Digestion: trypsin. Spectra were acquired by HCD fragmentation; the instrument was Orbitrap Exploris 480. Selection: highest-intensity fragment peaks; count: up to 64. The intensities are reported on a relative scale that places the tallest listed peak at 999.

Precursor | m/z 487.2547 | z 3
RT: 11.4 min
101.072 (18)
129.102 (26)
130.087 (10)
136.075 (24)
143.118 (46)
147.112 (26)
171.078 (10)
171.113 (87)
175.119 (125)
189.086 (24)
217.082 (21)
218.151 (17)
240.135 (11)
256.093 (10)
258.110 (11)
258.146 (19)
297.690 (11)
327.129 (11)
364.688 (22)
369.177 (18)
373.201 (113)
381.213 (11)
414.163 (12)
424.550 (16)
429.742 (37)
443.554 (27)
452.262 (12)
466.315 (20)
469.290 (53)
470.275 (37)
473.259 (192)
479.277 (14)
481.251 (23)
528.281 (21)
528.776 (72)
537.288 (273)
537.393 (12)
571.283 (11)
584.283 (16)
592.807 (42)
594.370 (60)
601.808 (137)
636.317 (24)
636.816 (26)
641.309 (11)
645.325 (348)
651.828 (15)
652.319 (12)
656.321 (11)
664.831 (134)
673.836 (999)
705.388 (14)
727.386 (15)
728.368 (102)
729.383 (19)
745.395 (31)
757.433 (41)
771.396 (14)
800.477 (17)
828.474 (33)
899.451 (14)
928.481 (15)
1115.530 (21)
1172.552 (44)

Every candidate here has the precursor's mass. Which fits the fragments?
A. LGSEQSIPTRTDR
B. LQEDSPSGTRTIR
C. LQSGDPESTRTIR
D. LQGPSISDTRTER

A

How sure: confident
Fragment assignments: 101.072: imm(Q), 143.118: a2, 171.113: b2, 175.119: y1, 189.086: int(SE-CO), 217.082: int(SE), 240.135: b3-H2O, 258.110: int(EQ), 258.146: b3, 364.688: y6-NH3²⁺, 369.177: b4-H2O, 373.201: y6²⁺, 429.742: y7²⁺, 473.259: y8²⁺, 481.251: precursor-H2O³⁺, 528.281: y9-H2O²⁺, 528.776: y9-NH3²⁺, 537.288: y9²⁺, 571.283: int(PTRTD), 592.807: y10-H2O²⁺, 601.808: y10²⁺, 636.317: y11-H2O²⁺, 636.816: y11-NH3²⁺, 645.325: y11²⁺, 664.831: y12-H2O²⁺, 673.836: y12²⁺, 727.386: y6-H2O, 728.368: y6-NH3, 745.395: y6, 928.481: y8-NH3
Probable second peptide in the scan: RIPVQYAK, 2+, precursor 487.79. Ions: 147.112: y1, 218.151: y2, 381.213: y3, 466.315: b4, 594.370: b5, 705.388: y6, 757.433: b6, 828.474: b7